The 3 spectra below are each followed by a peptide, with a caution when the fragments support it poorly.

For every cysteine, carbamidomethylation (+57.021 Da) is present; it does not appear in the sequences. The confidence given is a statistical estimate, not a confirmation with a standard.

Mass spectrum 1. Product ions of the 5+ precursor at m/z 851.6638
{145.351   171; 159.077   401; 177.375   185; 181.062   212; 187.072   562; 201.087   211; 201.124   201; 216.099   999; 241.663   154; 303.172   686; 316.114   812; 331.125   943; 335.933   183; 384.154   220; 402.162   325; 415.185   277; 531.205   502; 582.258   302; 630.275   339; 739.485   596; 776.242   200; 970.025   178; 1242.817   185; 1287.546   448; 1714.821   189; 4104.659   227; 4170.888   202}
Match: SQDAEVGDGTTSVTLLAAEFLKQVKPYVEEGLHPQIIIR with an M+2 precursor (tentative, 60%) / something unlisted (tentative, 40%)
Peaks accounted for:
{145.351   171 "?"; 159.077   401 "?"; 177.375   185 "?"; 181.062   212 "?"; 187.072   562 "?"; 201.087   211 "?"; 201.124   201 "?"; 216.099   999 "b2+"; 241.663   154 "?"; 303.172   686 "?"; 316.114   812 "int(DAE)"; 331.125   943 "b3+"; 335.933   183 "?"; 384.154   220 "b4-H2O+"; 402.162   325 "b4+"; 415.185   277 "int(DAEV)"; 531.205   502 "b5+"; 582.258   302 "?"; 630.275   339 "b6+"; 739.485   596 "y6+"; 776.242   200 "?"; 970.025   178 "?"; 1242.817   185 "?"; 1287.546   448 "?"; 1714.821   189 "?"; 4104.659   227 "?"; 4170.888   202 "?"}

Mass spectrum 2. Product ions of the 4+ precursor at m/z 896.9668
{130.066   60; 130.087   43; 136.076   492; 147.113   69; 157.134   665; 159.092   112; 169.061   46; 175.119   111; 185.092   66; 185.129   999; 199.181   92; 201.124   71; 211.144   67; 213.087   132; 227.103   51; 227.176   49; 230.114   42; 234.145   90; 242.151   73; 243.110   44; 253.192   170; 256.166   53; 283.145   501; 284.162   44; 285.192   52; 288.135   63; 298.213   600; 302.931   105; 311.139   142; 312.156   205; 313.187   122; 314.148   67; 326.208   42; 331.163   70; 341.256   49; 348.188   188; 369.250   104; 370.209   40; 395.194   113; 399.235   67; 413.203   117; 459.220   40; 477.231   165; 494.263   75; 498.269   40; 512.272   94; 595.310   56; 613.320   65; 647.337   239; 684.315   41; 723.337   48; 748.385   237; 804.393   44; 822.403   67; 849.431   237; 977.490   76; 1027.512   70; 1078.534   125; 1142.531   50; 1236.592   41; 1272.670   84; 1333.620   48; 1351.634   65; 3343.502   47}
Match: ALIAGGGAPEIELALRLTEYSRTLSGMESYCVR with an M+1 precursor (tentative, 60%) / something unlisted (tentative, 40%)
Peaks accounted for:
{130.066   60 "?"; 130.087   43 "?"; 136.076   492 "imm(Y)"; 147.113   69 "?"; 157.134   665 "a2+"; 159.092   112 "?"; 169.061   46 "?"; 175.119   111 "y1+"; 185.092   66 "?"; 185.129   999 "b2+"; 199.181   92 "?"; 201.124   71 "?"; 211.144   67 "?"; 213.087   132 "?"; 227.103   51 "?"; 227.176   49 "?"; 230.114   42 "?"; 234.145   90 "?"; 242.151   73 "int(IAG)"; 243.110   44 "int(AGGG)"; 253.192   170 "?"; 256.166   53 "?"; 283.145   501 "?"; 284.162   44 "?"; 285.192   52 "?"; 288.135   63 "?"; 298.213   600 "b3+"; 302.931   105 "?"; 311.139   142 "?"; 312.156   205 "?"; 313.187   122 "?"; 314.148   67 "?"; 326.208   42 "?"; 331.163   70 "?"; 341.256   49 "a4+"; 348.188   188 "?"; 369.250   104 "b4+"; 370.209   40 "?"; 395.194   113 "?"; 399.235   67 "?"; 413.203   117 "?"; 459.220   40 "?"; 477.231   165 "?"; 494.263   75 "?"; 498.269   40 "?"; 512.272   94 "?"; 595.310   56 "?"; 613.320   65 "?"; 647.337   239 "?"; 684.315   41 "y5+"; 723.337   48 "?"; 748.385   237 "?"; 804.393   44 "?"; 822.403   67 "?"; 849.431   237 "?"; 977.490   76 "?"; 1027.512   70 "?"; 1078.534   125 "?"; 1142.531   50 "?"; 1236.592   41 "?"; 1272.670   84 "?"; 1333.620   48 "?"; 1351.634   65 "?"; 3343.502   47 "?"}

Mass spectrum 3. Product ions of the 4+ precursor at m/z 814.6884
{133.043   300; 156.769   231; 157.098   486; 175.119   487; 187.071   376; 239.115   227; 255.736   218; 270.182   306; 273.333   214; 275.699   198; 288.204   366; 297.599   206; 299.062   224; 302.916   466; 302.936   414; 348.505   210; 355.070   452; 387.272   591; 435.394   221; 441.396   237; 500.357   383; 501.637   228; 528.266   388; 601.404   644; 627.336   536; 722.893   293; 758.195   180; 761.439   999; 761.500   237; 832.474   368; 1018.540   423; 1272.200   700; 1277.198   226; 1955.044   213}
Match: (carb)-LIEEVMIGEDKLIHFSGVALGEACTIVLR (tentative, 40%) / something unlisted (tentative, 60%)
Peaks accounted for:
{133.043   300 "imm(C(cam))"; 156.769   231 "?"; 157.098   486 "b1+"; 175.119   487 "y1+"; 187.071   376 "int(GE)"; 239.115   227 "?"; 255.736   218 "?"; 270.182   306 "b2+"; 273.333   214 "?"; 275.699   198 "?"; 288.204   366 "y2+"; 297.599   206 "?"; 299.062   224 "?"; 302.916   466 "?"; 302.936   414 "?"; 348.505   210 "?"; 355.070   452 "?"; 387.272   591 "y3+"; 435.394   221 "?"; 441.396   237 "?"; 500.357   383 "y4+"; 501.637   228 "?"; 528.266   388 "b4+"; 601.404   644 "y5+"; 627.336   536 "b5+"; 722.893   293 "?"; 758.195   180 "?"; 761.439   999 "y6+"; 761.500   237 "?"; 832.474   368 "y7+"; 1018.540   423 "y9+"; 1272.200   700 "?"; 1277.198   226 "?"; 1955.044   213 "?"}

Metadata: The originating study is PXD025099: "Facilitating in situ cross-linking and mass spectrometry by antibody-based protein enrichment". Biological source: Homo sapiens. The study tests whether antibody-based enrichment after in situ cross-linking of living cells raises the number of cross-links identified on a target protein and its interactors. Here cell lysates were immunoprecipitated with an antibody against the CCT chaperonin, after no cross-linking, formaldehyde cross-linking or DSS cross-linking. Digestion enzyme: trypsin. Which instrument and fragmentation? Q Exactive HF and HCD.